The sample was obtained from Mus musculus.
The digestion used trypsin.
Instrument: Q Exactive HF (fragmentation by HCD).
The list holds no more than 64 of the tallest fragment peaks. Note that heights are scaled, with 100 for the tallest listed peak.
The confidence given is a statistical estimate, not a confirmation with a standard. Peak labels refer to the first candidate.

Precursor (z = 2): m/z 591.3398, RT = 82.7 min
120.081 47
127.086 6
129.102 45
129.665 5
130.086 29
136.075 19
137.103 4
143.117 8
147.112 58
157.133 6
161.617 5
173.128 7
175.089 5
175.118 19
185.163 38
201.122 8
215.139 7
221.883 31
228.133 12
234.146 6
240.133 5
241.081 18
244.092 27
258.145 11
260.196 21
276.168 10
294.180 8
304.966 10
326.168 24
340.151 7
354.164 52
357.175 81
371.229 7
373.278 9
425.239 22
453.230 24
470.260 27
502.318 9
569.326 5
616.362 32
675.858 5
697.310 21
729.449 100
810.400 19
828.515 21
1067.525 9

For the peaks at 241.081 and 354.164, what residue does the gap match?
gap=113.083; residue=leucine or isoleucine (L/I); residue mass=113.084

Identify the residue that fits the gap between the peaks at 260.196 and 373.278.
The gap is 113.082, which matches leucine or isoleucine (L/I), residue mass 113.084.

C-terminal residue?
Lysine, i.e. K.

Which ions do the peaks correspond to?
147.11 is y1, 260.20 is y2, 373.28 is y3, 502.32 is y4, 616.36 is y5, 729.45 is y6, 828.52 is y7, 241.08 is b2, 354.16 is b3, 453.23 is b4, 129.10 is y1-H2O, 130.09 is y1-NH3, 326.17 is a3, 425.24 is a4, 228.13 is int LN, 244.09 is int NE, 357.18 is int LNE, 470.26 is int LNEL

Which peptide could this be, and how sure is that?
1. [Gln->pyro-Glu]-QELVLNELIK, 99%

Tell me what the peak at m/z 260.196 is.
Peak at m/z 260.196, assigned y2: the last 2 residues (IK), charge 1+.